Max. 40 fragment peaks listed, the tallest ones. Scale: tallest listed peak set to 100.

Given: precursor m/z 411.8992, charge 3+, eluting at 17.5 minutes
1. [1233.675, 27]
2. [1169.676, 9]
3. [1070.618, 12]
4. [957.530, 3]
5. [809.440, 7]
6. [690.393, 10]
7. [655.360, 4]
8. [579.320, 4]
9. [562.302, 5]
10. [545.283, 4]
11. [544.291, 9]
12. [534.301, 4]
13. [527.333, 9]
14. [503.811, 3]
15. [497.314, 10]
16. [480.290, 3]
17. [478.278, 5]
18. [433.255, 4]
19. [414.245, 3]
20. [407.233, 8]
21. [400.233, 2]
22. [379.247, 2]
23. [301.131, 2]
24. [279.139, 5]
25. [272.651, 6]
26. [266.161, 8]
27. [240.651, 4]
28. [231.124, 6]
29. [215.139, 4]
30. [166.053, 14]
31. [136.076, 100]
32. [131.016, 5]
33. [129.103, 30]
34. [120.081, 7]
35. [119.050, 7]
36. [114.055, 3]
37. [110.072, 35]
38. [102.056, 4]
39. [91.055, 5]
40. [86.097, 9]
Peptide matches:
#1 YLREKHKIM(ox) (99%)
Precursor mass error: +4.7 ppm; Intensity explained: 76%; From protein: Dual specificity mitogen-activated protein kinase kinase 1 (MAP2K1, Q02750); Location: 179-187; Protein's organism: Homo sapiens; Neutral mass: 1232.676 Da
Assigned peaks: imm. Y (136.08) | imm. H (110.07) | parent+ (1233.68) | y1+ (166.05) | y8+ (1070.62) | b5+ (690.39) | LREK internal (527.33) | imm. L/I (86.10) | y4+ (544.29) | y3+ (407.23) | KH internal (266.16) | b6-H2O+ (809.44) | y4++ (272.65) | y2+ (279.14) | b4+ (562.30) | b7++ (478.28) | a4+ (534.30) | y5-NH3+ (655.36) | b3+ (433.26) | y2-CH4SO+ (215.14) | imm. E (102.06) | y4-CH4SO++ (240.65) | REK internal (414.25) | y7+ (957.53) | y4-CH4SO+ (480.29) | HKI internal (379.25)

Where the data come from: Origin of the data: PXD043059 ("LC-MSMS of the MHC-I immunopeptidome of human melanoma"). Biological source: Homo sapiens. Experimental condition: extract: MHC class I immunoprecipitated peptides. No protease was used to prepare these peptides. Measurements were performed with orbitrap as the instrument.